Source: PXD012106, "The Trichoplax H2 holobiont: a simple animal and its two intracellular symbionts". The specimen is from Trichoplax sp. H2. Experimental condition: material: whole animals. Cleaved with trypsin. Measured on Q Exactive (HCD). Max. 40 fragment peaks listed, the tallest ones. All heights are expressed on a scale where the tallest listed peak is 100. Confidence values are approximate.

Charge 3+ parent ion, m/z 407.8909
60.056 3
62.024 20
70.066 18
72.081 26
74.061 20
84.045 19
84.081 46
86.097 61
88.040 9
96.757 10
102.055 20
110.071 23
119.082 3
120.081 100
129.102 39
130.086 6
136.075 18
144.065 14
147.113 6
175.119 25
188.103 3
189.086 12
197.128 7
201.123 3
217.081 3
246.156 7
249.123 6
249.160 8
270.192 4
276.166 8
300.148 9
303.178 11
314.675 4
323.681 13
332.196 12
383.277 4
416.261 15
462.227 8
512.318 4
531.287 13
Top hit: KKADTFDIQR
Reliability: near certain, 98%
Modified residues: none
Elemental formula: C53H88N16O17
Calculated monoisotopic mass: 1220.6513 Da
Precursor mass error: -0.4 ppm
Protein: Magnesium transporter protein 1 (TRIADDRAFT_33726, B3SD56)
Position in protein: 114-123
Neutral mass: 1220.651 Da
Marked peaks:
imm. T 74.061
imm. Q-NH3 84.045
imm. K-NH3 84.081
imm. L/I 86.097
imm. D 88.040
imm. F 120.081
b2++ 129.102
y1+ 175.119
DT-CO internal 189.086
DT internal 217.081
TF internal 249.123
y2+ 303.178
y3+ 416.261
y4+ 531.287